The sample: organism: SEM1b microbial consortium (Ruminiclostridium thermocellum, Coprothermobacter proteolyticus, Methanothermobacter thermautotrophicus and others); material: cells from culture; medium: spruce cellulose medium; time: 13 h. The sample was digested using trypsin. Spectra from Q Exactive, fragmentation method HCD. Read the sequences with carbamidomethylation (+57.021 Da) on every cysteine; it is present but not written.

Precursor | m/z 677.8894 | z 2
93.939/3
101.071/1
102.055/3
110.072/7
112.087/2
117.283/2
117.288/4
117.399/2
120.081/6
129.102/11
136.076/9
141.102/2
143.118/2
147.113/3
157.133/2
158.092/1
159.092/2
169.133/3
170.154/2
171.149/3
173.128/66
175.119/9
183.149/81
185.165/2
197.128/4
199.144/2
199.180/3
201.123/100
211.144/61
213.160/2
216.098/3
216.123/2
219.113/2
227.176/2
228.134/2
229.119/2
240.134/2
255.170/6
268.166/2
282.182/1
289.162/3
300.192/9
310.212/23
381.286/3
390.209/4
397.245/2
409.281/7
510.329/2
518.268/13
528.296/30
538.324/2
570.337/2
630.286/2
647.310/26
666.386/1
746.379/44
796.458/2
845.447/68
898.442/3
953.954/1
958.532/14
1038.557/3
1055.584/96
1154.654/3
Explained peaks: 175.119: y1, 289.162: y2, 390.209: y3, 518.268: y4, 647.310: y5, 746.379: y6, 845.447: y7, 958.532: y8, 1055.584: y9, 528.296: y9++, 1154.654: y10, 201.123: b2, 300.192: b3, 397.245: b4, 510.329: b5, 158.092: y1-NH3, 630.286: y5-NH3, 1038.557: y9-NH3, 282.182: b3-H2O, 173.128: a2, 169.133: VP-CO internal, 171.149: VV-CO internal, 183.149: PI-CO internal, 185.165: LV-CO internal, 197.128: VP internal, 199.144: VV internal, 211.144: PI internal, 213.160: LV internal, 216.098: TN internal, 229.119: VE internal, 310.212: LVP internal, 409.281: VPIV internal, 538.324: PIVVE internal, 666.386: PIVVEQ internal, 101.071: imm(Q), 102.055: imm(E), 112.087: imm(R-NH3)
Shortlist:
1. SLVPIVVEQTNR: 99%
Chemical formula: C59H103N17O19
Theoretical neutral mass: 1353.7616 Da
Precursor error: +1.9 ppm
Share of listed intensity explained: 89%
Bonds covered: 10 of 11
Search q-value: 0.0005
Neutral mass: 1353.764 Da